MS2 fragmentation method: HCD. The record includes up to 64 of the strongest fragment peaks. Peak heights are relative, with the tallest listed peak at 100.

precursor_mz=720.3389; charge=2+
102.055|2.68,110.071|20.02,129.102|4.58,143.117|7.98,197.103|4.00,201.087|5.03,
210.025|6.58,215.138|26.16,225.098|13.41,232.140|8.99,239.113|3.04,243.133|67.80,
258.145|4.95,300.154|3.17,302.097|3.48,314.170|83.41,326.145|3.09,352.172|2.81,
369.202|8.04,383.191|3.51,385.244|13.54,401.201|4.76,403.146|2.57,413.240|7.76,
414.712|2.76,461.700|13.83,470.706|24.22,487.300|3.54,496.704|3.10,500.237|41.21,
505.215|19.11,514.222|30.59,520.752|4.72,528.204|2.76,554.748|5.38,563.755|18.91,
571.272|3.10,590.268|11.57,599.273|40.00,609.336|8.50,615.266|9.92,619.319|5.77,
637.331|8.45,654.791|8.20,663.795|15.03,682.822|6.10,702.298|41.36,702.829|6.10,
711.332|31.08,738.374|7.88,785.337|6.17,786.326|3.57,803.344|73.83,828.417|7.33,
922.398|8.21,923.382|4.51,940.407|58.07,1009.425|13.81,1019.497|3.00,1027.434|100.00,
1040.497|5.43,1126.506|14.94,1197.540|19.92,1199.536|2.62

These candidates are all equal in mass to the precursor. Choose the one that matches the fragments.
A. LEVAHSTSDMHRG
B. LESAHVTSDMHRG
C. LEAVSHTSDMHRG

Chosen: C (LEAVSHTSDMHRG). Matched b and y ions: 16 for A, 14 for B and 21 for C.

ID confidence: 99%
Peak annotations:
102.055  imm(E)
110.071  imm(H)
197.103  int. SH-28
201.087  int. EA
215.138  a_2
225.098  int. SH
232.140  y_2
239.113  int. HT
243.133  b_2
258.145  int. AVS
300.154  int. EAV
314.170  b_3
326.145  int. SHT
352.172  y_3-17
369.202  y_3
385.244  a_4
413.240  b_4
461.700  y_8-18^2
470.706  y_8^2
500.237  y_4
505.215  y_9-18^2
514.222  y_9^2
554.748  y_10-18^2
563.755  y_10^2
590.268  y_11-18^2
599.273  y_11^2
609.336  a_6
615.266  y_5
619.319  b_6-18
637.331  b_6
654.791  y_12-18^2
663.795  y_12^2
682.822  b_12^2
702.298  y_6
711.332  parent-18^2
738.374  b_7
785.337  y_7-18
786.326  y_7-17
803.344  y_7
922.398  y_8-18
923.382  y_8-17
940.407  y_8
1009.425  y_9-18
1027.434  y_9
1126.506  y_10
1197.540  y_11